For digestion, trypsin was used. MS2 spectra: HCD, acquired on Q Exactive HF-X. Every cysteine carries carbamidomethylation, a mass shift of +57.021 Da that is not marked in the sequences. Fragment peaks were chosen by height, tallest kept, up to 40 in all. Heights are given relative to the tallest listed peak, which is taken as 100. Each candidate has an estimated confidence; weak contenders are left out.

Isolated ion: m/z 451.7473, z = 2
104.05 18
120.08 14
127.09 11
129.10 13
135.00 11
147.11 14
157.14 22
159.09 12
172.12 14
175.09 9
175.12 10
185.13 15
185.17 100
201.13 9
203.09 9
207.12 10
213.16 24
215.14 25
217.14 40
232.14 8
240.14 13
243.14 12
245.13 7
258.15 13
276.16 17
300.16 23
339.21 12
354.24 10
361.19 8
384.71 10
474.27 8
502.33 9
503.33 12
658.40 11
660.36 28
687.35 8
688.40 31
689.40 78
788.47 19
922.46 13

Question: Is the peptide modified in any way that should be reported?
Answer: No reportable modification.

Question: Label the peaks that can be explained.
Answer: immonium W at 159.09, y1 at 175.12, a2 at 215.14, y2 at 232.14, b2 at 243.14, y3 at 361.19, y4 at 474.27, y5 at 660.36

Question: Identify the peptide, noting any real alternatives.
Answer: LEWIEGR
Probability correct: 0.99

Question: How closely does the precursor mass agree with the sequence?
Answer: A theoretical m/z of 451.7402 puts the error at +15.8 ppm.

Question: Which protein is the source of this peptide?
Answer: YcaO domain-containing protein (C122C_0067, A0ABM9V5F1, Leuconostoc gasicomitatum), residues 270 to 276 (shared; other genes: 1).